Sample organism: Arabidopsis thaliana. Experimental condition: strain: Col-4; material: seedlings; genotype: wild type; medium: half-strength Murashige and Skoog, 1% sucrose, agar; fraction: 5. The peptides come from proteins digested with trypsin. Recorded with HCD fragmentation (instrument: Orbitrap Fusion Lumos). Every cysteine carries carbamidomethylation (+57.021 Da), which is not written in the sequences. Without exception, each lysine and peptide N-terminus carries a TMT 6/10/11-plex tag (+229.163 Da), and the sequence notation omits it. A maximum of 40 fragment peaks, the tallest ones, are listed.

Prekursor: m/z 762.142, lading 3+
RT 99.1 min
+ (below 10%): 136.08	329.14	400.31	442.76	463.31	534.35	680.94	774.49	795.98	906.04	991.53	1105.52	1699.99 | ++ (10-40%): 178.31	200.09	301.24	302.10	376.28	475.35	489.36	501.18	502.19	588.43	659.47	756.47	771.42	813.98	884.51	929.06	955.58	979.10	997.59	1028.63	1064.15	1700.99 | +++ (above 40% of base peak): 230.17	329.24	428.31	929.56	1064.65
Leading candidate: VVPAVTEEVKDALVK
Chance of being right: 0.99
Calculated mass: 2283.4022 Da | Cleavages seen: 7 of 14 | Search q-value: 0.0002 | Measured neutral mass: 2283.404 Da | Order not fixed by the main ion series: P3-K10
Ion assignments:
- 230.17: cleaved tag
- 301.24: a1
- 329.24: b1
- 376.28: y1
- 400.31: a2
- 428.31: b2
- 475.35: y2
- 588.43: y3
- 659.47: y4
- 756.47: parent-NH3^3
- 774.49: y5
- 929.06: y13^2